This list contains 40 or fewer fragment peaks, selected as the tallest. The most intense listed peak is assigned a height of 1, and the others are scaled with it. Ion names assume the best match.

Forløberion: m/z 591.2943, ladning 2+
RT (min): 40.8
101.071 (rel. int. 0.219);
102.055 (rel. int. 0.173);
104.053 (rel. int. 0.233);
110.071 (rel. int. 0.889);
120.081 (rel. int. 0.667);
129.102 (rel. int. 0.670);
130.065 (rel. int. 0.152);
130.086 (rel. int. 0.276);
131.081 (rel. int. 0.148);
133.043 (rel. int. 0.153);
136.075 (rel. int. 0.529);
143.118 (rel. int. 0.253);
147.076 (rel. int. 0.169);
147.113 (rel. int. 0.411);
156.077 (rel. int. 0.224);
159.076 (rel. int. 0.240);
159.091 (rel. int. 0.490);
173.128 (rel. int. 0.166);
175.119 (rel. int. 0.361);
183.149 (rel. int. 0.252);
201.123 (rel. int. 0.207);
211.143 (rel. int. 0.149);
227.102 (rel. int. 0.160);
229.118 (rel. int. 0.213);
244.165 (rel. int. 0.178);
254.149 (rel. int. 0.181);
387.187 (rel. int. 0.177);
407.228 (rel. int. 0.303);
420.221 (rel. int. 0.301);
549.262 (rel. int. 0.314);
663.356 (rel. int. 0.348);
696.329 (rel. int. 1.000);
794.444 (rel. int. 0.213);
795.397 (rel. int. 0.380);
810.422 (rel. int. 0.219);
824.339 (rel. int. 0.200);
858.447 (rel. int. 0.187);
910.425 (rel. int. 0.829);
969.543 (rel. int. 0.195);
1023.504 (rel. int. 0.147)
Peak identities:
175.119 → y1 +R
420.221 → y4 +ASS
549.262 → y5 +E
696.329 → y6 +F
795.397 → y7 +V
910.425 → y8 +D
1023.504 → y9 +I
159.076 → b2 +AS
387.187 → b4 +ID
254.149 → b3-H2O
131.081 → a2
244.165 → a3
102.055 → immonium E
120.081 → immonium F
ID: ASIDVFEASSR
Est. probability: 0.99
Mods: none; Formula: C50H80N14O19; Theoretical neutral mass: 1180.5724 Da; Error: +1.4 ppm; Share of listed intensity explained: 41%; From protein: Prenylcysteine oxidase 1-like (LOC116302930, A0A6P8IPB1); Neutral mass: 1180.574 Da

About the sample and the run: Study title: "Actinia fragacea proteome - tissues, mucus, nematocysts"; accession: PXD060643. This one is from Actinia fragacea. Sample conditions: extract: SDT buffer protein extract, trypsin digest. The digestion used trypsin. Spectra were acquired on Q Exactive HF.